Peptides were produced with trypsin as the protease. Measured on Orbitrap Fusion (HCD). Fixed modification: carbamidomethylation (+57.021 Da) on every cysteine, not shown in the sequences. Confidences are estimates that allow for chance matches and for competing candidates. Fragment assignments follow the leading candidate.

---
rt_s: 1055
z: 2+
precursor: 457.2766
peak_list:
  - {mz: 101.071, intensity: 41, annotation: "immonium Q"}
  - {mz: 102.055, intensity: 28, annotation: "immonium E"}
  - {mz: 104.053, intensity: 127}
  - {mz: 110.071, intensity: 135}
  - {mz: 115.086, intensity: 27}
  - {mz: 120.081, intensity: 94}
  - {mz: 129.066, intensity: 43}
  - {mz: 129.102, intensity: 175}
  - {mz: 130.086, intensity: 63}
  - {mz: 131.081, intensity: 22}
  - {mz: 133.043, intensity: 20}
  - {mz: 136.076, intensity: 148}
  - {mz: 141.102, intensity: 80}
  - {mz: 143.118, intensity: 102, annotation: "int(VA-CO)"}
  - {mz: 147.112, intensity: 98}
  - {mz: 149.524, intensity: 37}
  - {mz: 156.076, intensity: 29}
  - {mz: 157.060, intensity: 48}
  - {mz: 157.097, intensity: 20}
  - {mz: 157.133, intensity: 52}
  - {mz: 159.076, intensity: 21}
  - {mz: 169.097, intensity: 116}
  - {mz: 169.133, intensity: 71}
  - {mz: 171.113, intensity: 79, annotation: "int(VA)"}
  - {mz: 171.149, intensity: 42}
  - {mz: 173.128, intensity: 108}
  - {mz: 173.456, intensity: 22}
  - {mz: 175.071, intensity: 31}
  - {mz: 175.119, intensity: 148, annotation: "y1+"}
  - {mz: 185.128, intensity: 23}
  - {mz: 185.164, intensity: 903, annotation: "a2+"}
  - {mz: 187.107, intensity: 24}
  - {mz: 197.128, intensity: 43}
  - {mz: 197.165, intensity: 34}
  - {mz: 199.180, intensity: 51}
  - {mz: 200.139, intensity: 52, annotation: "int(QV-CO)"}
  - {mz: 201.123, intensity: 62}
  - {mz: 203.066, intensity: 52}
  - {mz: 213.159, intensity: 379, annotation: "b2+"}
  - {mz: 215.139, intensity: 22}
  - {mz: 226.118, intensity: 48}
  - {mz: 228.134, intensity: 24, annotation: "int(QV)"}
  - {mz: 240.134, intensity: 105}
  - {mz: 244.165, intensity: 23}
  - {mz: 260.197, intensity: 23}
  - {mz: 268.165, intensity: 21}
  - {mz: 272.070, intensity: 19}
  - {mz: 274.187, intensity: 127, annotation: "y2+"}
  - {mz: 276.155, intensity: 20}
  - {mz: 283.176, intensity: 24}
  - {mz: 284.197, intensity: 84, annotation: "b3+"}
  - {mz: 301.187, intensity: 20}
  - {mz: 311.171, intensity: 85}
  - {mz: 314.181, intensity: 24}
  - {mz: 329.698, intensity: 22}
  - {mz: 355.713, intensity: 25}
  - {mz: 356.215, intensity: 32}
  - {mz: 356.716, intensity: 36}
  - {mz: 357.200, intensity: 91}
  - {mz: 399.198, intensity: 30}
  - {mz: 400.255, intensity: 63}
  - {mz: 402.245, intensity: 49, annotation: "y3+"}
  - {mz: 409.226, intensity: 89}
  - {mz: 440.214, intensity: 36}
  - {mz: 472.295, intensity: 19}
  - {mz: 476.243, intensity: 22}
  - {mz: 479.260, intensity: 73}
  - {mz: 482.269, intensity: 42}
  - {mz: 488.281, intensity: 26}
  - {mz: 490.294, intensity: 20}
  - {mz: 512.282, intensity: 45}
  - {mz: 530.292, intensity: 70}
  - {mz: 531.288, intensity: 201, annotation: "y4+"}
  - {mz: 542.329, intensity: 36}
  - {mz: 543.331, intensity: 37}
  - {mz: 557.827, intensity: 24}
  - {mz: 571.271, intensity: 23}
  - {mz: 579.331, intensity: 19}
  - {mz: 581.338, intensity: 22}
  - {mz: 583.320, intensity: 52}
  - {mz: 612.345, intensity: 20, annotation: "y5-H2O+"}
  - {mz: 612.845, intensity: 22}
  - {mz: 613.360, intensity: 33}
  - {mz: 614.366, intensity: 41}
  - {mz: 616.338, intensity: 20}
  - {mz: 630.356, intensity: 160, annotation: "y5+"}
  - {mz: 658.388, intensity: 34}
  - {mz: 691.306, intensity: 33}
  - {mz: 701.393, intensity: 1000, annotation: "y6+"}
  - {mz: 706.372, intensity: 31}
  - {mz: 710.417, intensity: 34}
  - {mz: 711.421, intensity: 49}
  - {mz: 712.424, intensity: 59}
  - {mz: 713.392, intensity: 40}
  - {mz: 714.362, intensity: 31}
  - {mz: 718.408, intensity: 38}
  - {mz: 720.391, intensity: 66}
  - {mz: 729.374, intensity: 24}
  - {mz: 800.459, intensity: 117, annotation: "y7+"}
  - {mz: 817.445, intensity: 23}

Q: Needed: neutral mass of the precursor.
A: It comes to 912.539 Da, via (m/z − 1.00728) × 2.

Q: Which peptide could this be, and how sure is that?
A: IVAVEQVR [firm]

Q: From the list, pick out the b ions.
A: b2 and b3.